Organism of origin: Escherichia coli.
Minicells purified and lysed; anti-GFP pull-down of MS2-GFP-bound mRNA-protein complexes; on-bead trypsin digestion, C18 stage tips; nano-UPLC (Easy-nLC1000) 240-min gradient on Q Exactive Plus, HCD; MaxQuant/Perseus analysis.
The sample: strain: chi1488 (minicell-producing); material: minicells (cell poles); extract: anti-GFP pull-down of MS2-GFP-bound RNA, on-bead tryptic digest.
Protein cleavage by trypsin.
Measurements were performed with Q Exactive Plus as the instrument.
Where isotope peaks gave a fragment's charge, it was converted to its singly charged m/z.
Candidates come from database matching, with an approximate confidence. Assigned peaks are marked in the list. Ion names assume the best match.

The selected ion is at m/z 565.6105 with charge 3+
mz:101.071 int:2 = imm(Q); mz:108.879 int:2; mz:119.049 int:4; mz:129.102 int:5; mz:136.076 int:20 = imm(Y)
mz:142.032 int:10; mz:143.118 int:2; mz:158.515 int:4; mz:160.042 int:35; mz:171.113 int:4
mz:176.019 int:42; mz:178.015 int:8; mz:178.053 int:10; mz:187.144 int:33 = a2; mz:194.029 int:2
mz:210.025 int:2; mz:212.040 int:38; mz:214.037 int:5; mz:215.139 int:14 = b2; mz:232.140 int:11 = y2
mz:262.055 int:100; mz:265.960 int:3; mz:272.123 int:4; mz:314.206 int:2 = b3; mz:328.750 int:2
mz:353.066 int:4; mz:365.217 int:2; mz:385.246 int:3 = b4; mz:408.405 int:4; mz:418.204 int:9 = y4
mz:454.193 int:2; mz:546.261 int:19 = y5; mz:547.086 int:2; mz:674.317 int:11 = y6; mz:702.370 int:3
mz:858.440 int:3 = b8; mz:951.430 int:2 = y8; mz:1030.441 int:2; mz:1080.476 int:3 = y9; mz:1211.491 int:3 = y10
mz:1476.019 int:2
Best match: TLVAVMENYQQADGR (confident)
Modifications: none | Molecular formula: C71H115N21O25S | Calculated monoisotopic mass: 1693.8094 Da | Mass error: +0.2 ppm | Share of listed intensity explained: 31% | Backbone bonds with an ion: 11 of 14 | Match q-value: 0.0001 | Protein: Serine--tRNA ligase (serS, P0A8L3) | Residues: 398-412 | Organism: Escherichia coli